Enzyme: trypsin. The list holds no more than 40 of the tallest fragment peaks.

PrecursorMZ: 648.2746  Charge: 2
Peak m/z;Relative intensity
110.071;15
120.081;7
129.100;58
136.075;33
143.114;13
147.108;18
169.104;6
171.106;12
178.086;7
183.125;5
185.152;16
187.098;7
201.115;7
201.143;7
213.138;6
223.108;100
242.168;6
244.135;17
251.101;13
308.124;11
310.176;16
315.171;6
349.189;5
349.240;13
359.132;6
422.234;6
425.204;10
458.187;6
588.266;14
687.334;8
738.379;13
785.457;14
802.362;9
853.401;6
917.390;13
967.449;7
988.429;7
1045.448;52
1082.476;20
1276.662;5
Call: SYGADDVYDYK
Confidence: 0.99
Modified residues: none
Chemical formula: C58H78N12O22
Calculated monoisotopic mass: 1294.5354 Da
Cleavages seen: 8 of 10
Observed mass: 1294.535 Da
Residues the ladder does not order: S1-Y2, Y10-K11
Peak annotations: immonium Y 136.075 | a2 223.108 | b2 251.101 | b3 308.124 | y2 310.176 | y3 425.204 | y4 588.266 | y5 687.334 | y6 802.362 | y7 917.390 | y8 988.429 | y9 1045.448